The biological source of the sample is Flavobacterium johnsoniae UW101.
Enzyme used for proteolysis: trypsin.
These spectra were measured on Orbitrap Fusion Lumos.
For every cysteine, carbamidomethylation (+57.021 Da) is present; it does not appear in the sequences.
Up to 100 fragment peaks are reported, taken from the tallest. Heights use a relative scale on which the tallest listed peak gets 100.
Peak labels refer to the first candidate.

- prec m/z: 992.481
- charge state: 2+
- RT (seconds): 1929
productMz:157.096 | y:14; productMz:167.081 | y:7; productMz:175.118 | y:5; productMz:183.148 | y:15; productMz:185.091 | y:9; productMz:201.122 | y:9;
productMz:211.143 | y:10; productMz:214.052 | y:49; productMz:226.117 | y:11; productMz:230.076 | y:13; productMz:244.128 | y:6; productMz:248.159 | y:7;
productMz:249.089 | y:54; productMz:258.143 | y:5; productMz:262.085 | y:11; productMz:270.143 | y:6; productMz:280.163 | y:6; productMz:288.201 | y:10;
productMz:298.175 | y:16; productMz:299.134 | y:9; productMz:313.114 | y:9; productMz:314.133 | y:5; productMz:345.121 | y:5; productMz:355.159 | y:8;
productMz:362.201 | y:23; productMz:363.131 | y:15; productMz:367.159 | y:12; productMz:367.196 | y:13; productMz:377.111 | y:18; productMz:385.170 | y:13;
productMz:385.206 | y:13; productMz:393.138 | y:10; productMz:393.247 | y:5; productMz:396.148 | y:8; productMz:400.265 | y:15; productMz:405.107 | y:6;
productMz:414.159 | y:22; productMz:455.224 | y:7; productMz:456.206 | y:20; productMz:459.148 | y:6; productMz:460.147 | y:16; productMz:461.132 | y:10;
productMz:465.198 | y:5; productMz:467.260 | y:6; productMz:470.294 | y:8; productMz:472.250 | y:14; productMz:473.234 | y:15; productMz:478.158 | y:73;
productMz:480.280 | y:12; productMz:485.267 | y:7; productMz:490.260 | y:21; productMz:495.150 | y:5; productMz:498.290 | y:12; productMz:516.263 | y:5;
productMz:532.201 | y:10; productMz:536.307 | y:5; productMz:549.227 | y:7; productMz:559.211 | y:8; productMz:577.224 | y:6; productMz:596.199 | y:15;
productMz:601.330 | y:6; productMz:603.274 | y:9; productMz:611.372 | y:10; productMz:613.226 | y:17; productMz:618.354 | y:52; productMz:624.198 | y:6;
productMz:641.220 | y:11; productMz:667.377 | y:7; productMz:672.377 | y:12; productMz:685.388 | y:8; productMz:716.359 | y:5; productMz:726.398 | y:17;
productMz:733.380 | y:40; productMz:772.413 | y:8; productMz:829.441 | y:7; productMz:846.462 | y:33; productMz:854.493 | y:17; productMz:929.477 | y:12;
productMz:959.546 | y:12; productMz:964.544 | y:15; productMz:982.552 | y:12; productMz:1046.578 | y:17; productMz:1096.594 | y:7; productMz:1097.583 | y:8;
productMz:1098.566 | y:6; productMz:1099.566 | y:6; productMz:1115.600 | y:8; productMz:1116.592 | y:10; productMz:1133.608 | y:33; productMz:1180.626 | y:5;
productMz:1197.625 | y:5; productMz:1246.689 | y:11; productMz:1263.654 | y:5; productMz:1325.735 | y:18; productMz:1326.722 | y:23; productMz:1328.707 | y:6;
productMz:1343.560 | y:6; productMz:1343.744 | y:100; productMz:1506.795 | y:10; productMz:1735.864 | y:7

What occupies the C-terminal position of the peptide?
The residue is lysine (K).

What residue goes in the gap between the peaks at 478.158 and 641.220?
Between the peaks lies a gap of 163.062, matching tyrosine (Y), for which the residue mass is 163.063.

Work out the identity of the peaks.
y12 at 1343.744; b4 at 478.158; b2 at 249.089; y5 at 618.354; y6 at 733.380; y10 at 1133.608; y7 at 846.462; y12-NH3 at 1326.722; y3 at 362.201; b4-CH4SO at 414.159; y4 at 490.260; y12-H2O at 1325.735; int M[Oxidation]ND at 377.111; y9 at 1046.578; a5 at 613.226; int PLS at 298.175; b4-H2O at 460.147; y4-NH3 at 473.234; int PL-CO at 183.148; b3 at 363.131; y4-H2O at 472.250; int ND at 230.076; int PLSS at 385.206; y8++ at 480.280; y8 at 959.546; y12++ at 672.377; int PLSSI at 498.290; y11 at 1246.689; int M[Oxidation]N at 262.085; b5 at 641.220; y13 at 1506.795; int PL at 211.143; int NDY at 393.138; b4-NH3 at 461.132; y10-NH3 at 1116.592; int PLSSIL at 611.372; b2-CH4SO at 185.091; int LS at 201.122; b3-CH4SO at 299.134; y10-H2O at 1115.600; int ILDK at 470.294; y7-NH3 at 829.441; y2 at 248.159; int LDKQ at 485.267; y15 at 1735.864; int DK at 244.128; int PLS-H2O at 280.163; y5-NH3 at 601.330; b5-NH3 at 624.198; b5-CH4SO at 577.224; b3-H2O at 345.121; y6-NH3 at 716.359

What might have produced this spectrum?
TM[Oxidation]NDYPLSSILDKQNTK [confident, 99%]

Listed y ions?
y2, y3, y4, y5, y6, y7, y8, y9, y10, y11, y12, y13 and y15.

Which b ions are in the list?
b2, b3, b4 and b5.

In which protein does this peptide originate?
Plasmid pRiA4b Orf3-like domain-containing protein (Fjoh_4922, A5FA44), residues 75 to 91.